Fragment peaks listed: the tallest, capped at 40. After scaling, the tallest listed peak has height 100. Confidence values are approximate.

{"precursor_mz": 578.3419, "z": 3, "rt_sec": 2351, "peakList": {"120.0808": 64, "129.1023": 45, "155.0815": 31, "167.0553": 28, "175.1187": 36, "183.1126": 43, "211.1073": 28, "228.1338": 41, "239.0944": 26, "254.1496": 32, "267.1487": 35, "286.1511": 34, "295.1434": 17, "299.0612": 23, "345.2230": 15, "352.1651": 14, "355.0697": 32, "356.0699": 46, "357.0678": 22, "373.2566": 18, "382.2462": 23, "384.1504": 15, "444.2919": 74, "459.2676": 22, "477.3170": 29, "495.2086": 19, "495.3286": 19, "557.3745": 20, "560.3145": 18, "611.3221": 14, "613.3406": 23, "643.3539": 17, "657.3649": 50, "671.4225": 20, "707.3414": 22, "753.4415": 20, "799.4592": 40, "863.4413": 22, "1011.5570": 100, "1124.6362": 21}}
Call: LNPGVKLPDQNIAVVR - high
Elemental formula: C77H133N23O22
Mass error: +2.5 ppm
Matched intensity: 37%
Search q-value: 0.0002
Precursor neutral mass: 1732.004 Da
Order not fixed by the main ion series: L1-N2, P3-K6, P8-Q10
Interpreted peaks: 175.1187 y1; 373.2566 y3; 444.2919 y4; 557.3745 y5; 671.4225 y6; 1011.5570 y9; 1124.6362 y10; 753.4415 y14(2+); 228.1338 b2; 211.1073 b2-17; 254.1496 internal-PGV; 382.2462 internal-PGVK; 495.3286 internal-PGVKL

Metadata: enzyme=trypsin. Mass spectrometer: Q Exactive. Fragmentation method: HCD.